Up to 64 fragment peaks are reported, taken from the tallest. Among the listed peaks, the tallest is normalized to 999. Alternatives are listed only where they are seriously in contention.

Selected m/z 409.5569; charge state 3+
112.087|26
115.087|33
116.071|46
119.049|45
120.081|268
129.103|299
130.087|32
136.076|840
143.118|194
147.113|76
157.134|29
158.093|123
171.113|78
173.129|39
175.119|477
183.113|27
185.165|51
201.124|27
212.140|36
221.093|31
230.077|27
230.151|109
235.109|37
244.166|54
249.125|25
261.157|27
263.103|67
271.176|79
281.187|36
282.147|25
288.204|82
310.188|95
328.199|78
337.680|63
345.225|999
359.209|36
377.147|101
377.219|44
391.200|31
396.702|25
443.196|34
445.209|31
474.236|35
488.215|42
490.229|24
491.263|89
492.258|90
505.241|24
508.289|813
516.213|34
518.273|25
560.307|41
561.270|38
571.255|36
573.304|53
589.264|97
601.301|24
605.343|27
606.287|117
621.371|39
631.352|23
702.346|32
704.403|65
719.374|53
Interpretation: TKFDNLYGIR 98%
Modified residues: none; Molecular formula: C56H87N15O16; Theoretical neutral mass: 1225.6455 Da; Mass error: +2.7 ppm; Share of listed intensity explained: 76%; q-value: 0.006; Stretches of unproven order: T1-K2, D4-N5
What each peak is:
imm(R-NH3): 112.087
imm(F): 120.081
imm(Y): 136.076
GI-CO internal: 143.118
y1-NH3: 158.093
GI internal: 171.113
y1: 175.119
b2-H2O: 212.140
YG internal: 221.093
DN internal: 230.077
b2: 230.151
FD-CO internal: 235.109
FD internal: 263.103
y2-NH3: 271.176
y2: 288.204
y3-NH3: 328.199
y3: 345.225
b3-H2O: 359.209
FDN internal: 377.147
b3: 377.219
KFD internal: 391.200
b4-H2O: 474.236
FDNL internal: 490.229
y4-NH3: 491.263
KFDN internal: 505.241
y4: 508.289
b5-NH3: 589.264
b5: 606.287
y5: 621.371
b6-NH3: 702.346
b6: 719.374

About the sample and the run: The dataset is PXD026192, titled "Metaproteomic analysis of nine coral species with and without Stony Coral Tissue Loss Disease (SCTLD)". The sample was digested using trypsin. The mass spectrometer used for acquisition was Orbitrap Fusion Lumos.